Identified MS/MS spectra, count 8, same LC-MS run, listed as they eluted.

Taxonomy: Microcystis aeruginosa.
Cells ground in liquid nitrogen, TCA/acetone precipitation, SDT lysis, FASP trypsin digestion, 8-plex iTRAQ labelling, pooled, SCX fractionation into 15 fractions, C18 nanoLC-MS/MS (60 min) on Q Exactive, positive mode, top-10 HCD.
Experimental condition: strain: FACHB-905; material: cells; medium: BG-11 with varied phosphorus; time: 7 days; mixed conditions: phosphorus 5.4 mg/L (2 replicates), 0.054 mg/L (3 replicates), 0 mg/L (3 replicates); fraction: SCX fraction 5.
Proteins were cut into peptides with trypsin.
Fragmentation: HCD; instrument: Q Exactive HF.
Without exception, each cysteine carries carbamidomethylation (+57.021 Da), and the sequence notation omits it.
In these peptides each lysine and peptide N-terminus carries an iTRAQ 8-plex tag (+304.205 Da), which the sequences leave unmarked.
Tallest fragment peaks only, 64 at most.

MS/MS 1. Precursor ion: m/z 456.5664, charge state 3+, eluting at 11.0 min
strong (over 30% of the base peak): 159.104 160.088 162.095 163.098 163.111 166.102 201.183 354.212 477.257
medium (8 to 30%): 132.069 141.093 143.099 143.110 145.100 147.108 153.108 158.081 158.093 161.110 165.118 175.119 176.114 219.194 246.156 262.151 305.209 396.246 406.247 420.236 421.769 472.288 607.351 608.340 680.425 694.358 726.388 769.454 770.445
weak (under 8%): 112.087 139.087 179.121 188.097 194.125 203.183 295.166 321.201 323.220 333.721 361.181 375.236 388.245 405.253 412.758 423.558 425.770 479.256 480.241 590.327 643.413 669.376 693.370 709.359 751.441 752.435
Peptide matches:
1. DGM[Oxidation]GQSPISR (fairly confident)
PTMs: oxidation on M3
Molecular formula: C48[13C]7H94N17[15N]O20S
Precursor mass error: -3.2 ppm
Share of listed intensity explained: 14%
Bonds covered: 6 of 9
Fragment ions:
477.26: b2
175.12: y1
420.24: b1
262.15: y2
472.29: y4
158.09: y1-17
726.39: y7-18
375.24: y3
669.38: y6-18
112.09: imm R-17

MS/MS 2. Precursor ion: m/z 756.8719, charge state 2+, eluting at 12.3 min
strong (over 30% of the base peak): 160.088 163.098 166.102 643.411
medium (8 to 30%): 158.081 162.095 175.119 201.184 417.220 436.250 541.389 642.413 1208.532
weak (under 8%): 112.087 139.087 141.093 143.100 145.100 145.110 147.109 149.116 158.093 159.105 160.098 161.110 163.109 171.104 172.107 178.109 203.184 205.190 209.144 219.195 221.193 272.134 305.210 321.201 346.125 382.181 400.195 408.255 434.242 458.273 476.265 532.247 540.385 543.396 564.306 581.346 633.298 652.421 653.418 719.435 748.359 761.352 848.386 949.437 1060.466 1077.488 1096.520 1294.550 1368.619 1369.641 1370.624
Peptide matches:
1. MQTSQTDQNR (confident)
PTMs: only the fixed ones
Molecular formula: C52[13C]7H101N20[15N]O23S
Precursor mass error: -0.8 ppm
Share of listed intensity explained: 22%
Bonds covered: 8 of 9
Fragment ions:
417.22: y3
175.12: y1
436.25: b1
1077.49: y9
949.44: y8
848.39: y7
564.31: b2
272.13: y2-17
305.21: whole tag
158.09: y1-17
1060.47: y9-17
112.09: imm R-17
400.20: y3-17
532.25: y4
633.30: y5
408.26: a1
1096.52: b7
748.36: precursor-17(2+)
761.35: y6

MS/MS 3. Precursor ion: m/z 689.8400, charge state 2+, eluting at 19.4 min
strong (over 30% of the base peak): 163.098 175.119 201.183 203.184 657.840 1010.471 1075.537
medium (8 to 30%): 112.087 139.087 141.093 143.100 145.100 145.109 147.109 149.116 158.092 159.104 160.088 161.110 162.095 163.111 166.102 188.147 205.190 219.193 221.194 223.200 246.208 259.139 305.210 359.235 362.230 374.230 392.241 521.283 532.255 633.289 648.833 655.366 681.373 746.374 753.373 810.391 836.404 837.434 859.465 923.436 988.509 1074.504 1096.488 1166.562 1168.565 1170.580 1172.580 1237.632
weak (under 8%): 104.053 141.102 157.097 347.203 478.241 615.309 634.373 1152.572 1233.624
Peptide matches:
1. SSM[Oxidation]FQMATR (fairly confident)
PTMs: oxidation on M3
Molecular formula: C50[13C]7H95N16[15N]O18S2
Precursor mass error: -2.4 ppm
Share of listed intensity explained: 29%
Bonds covered: 5 of 8
Fragment ions:
657.84: precursor-64(2+)
175.12: y1
392.24: b1
923.44: y8-64
158.09: y1-17
753.37: y6
112.09: imm R-17
259.14: y2-17
837.43: b5-64
305.21: whole tag
836.40: y7-64
347.20: y3
478.24: y4
104.05: imm M

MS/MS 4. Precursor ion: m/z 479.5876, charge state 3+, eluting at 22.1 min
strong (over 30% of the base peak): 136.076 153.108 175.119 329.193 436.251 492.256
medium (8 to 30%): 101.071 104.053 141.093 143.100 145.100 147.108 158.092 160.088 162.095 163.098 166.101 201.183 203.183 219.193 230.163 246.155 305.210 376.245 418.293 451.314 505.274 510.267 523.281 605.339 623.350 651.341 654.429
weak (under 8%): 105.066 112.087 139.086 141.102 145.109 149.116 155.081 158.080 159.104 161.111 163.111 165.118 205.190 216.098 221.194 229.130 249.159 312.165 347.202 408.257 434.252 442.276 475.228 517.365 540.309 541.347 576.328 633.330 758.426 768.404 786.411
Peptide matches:
1. MSQYIYTAR (confident)
PTMs: only the fixed ones
Molecular formula: C57[13C]7H101N16[15N]O18S
Precursor mass error: -1.9 ppm
Share of listed intensity explained: 55%
Bonds covered: 8 of 8
Fragment ions:
136.08: imm Y
175.12: y1
329.19: y3-18
492.26: y4-18
436.25: b1
651.34: b3
305.21: whole tag
510.27: y4
158.09: y1-17
505.27: b2-18
101.07: imm Q
104.05: imm M
605.34: y5-18
623.35: y5
246.16: y2
523.28: b2
633.33: b3-18
786.41: y6
112.09: imm R-17
408.26: a1
216.10: internal SQ
768.40: y6-18
347.20: y3
229.13: y2-17

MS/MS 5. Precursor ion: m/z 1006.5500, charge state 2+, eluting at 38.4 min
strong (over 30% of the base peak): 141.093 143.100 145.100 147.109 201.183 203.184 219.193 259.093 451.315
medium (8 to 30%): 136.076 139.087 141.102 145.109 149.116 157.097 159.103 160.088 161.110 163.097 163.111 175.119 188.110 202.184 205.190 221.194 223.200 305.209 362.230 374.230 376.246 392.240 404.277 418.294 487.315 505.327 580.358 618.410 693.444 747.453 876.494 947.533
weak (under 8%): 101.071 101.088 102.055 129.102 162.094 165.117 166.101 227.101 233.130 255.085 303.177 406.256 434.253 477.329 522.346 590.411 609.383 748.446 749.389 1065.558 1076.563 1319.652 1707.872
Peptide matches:
1. SLLEEAEQDLEK (confident)
PTMs: only the fixed ones
Molecular formula: C73[13C]14H146N20[15N]2O31
Precursor mass error: -4.0 ppm
Share of listed intensity explained: 26%
Bonds covered: 10 of 11
Fragment ions:
451.32: y1
392.24: b1
305.21: whole tag
505.33: b2
618.41: b3
876.49: b5
747.45: b4
947.53: b6
693.44: y3
487.32: b2-18
580.36: y2
1319.65: b9
477.33: a2
1076.56: b7
590.41: a3
102.06: imm E
101.07: imm Q
1065.56: y6

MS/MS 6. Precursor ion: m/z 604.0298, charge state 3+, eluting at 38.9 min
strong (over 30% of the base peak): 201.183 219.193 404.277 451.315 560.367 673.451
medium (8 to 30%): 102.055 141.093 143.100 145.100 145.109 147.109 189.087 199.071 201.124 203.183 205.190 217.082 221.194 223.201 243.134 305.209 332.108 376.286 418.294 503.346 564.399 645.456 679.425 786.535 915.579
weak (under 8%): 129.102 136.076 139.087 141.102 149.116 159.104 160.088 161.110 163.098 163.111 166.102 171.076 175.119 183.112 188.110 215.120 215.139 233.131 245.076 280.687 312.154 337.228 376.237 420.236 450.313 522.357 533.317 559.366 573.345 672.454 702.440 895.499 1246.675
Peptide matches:
1. VVGLLESEDIK (confident)
PTMs: only the fixed ones
Molecular formula: C67[13C]14H140N18[15N]2O25
Precursor mass error: -1.8 ppm
Share of listed intensity explained: 56%
Bonds covered: 9 of 10
Fragment ions:
451.32: y1
560.37: b3
673.45: b4
404.28: b1
305.21: whole tag
503.35: b2
564.40: y2
102.06: imm E
679.43: y3
786.54: b5
645.46: a4
217.08: internal ES
332.11: internal SED
243.13: internal LE
199.07: internal ES-18
189.09: internal ES-28
376.29: a1
915.58: b6
895.50: y5
215.14: internal LE-28
245.08: internal ED
1246.68: b9

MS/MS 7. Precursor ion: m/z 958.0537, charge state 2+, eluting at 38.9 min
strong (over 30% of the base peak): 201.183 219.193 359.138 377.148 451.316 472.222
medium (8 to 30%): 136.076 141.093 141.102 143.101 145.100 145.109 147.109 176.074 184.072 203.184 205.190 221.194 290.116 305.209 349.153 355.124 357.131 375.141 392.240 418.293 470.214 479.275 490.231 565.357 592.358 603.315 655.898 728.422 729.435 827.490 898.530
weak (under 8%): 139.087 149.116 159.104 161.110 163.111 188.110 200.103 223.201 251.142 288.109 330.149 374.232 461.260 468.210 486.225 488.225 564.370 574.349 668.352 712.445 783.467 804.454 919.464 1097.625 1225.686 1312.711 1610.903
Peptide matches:
1. SSLPDDLFTAIK (fairly confident)
PTMs: only the fixed ones
Molecular formula: C73[13C]14H143N19[15N]2O26
Precursor mass error: +0.3 ppm
Share of listed intensity explained: 11%
Bonds covered: 5 of 11
Fragment ions:
451.32: y1
305.21: whole tag
479.28: b2
592.36: b3
392.24: b1
919.46: b6
574.35: b3-18
461.26: b2-18

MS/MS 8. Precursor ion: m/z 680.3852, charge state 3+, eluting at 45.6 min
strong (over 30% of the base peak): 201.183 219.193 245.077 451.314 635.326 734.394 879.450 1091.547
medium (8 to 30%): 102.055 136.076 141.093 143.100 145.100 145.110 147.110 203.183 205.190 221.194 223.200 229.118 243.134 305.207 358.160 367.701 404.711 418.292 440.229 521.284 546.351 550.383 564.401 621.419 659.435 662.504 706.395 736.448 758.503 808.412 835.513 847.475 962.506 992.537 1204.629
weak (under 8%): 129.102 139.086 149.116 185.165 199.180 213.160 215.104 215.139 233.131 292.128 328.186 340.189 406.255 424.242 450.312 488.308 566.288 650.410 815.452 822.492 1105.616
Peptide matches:
1. TDNVIDELVDAVK (confident)
PTMs: only the fixed ones
Molecular formula: C75[13C]14H151N21[15N]2O30
Precursor mass error: -3.4 ppm
Share of listed intensity explained: 45%
Bonds covered: 12 of 12
Fragment ions:
451.31: y1
734.39: b4
1091.55: b7
635.33: b3
847.48: b5
962.51: b6
550.38: y2
736.45: y4
102.06: imm E
621.42: y3
521.28: b2
358.16: internal IDE
706.40: a4
1204.63: b8
835.51: y5
328.19: internal VID
406.26: b1